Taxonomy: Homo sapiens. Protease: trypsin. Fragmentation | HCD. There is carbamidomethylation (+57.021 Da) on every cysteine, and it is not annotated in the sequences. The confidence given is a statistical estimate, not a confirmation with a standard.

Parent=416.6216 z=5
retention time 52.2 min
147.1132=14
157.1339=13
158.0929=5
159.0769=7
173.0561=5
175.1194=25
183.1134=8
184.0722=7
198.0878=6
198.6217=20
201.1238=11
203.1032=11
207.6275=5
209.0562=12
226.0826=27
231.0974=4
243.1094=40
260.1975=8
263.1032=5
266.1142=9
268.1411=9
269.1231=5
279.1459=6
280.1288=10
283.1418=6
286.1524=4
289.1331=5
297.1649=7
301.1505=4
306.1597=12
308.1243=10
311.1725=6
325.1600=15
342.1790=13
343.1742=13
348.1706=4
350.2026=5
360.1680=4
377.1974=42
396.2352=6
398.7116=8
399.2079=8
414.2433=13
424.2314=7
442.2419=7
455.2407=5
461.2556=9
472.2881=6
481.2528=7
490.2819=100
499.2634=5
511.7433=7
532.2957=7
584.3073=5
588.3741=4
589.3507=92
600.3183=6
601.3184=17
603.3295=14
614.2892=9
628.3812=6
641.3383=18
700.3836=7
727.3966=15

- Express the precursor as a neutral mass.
  Evaluating 5 × (m/z − 1.00728) gives 2078.072 Da.

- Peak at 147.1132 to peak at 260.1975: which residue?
  Difference 113.0843, in line with leucine or isoleucine (L/I) (residue mass 113.0841).

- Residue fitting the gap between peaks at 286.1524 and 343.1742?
  It works out to 57.0218, which fits glycine (G) (residue mass 57.0215).

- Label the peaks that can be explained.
  - 147.1132: y1 +K
- 260.1975: y2 +I
- 588.3741: y5 +SIQ
- 641.3383: y11++
- 286.1524: b2 +ER
- 343.1742: b3 +G
- 442.2419: b4 +V
- 499.2634: b5 +G
- 614.2892: b6 +D
- 268.1411: b2-H2O
- 269.1231: b2-NH3
- 325.1600: b3-H2O
- 424.2314: b4-H2O
- 481.2528: b5-H2O

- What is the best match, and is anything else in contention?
  ERGVGDAINNGRDHSIQIK (0.99)